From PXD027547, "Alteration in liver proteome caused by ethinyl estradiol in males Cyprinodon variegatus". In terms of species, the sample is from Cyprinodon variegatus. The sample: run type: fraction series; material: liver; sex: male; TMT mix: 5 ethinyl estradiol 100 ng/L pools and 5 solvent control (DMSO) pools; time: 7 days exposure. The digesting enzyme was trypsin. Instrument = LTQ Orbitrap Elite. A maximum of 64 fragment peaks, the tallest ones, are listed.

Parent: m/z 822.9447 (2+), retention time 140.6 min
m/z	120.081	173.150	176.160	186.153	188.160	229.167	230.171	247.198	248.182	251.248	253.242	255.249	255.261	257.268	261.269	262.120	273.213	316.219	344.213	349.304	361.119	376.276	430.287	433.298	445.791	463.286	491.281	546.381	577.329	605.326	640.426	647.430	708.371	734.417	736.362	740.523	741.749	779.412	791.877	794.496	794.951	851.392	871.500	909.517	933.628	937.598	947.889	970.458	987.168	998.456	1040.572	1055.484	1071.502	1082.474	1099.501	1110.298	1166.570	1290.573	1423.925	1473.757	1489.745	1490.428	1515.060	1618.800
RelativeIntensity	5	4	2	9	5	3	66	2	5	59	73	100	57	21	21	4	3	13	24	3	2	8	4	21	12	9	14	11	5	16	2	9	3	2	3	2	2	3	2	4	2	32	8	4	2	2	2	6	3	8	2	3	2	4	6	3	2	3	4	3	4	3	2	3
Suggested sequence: [TMT6plex]-NFNMDFTIGK[TMT6plex] (99%)
Modifications: a TMT 6/10/11-plex tag on the N-terminus and a TMT 6/10/11-plex tag on K10
Chemical formula: C69[13C]8H119N15[15N]2O20S
Theoretical neutral mass: 1643.8747 Da
Mass error: +0.1 ppm
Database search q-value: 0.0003
Source protein: Cellular retinoic acid-binding protein 1 (A0A3Q2C6M3)
Position in protein: 63-72
Taxon: Cyprinodon variegatus
Neutral mass: 1643.875 Da
Assigned peaks: 120.081 (imm F), 230.171 (intact tag), 316.219 (a1), 344.213 (b1), 361.119 (internal NMD), 376.276 (y1), 433.298 (y2), 463.286 (a2), 491.281 (b2), 546.381 (y3), 577.329 (a3), 605.326 (b3), 647.430 (y4), 708.371 (a4), 736.362 (b4), 794.496 (y5), 851.392 (b5), 909.517 (y6), 970.458 (a6), 998.456 (b6), 1040.572 (y7), 1082.474 (b7-NH3), 1099.501 (b7)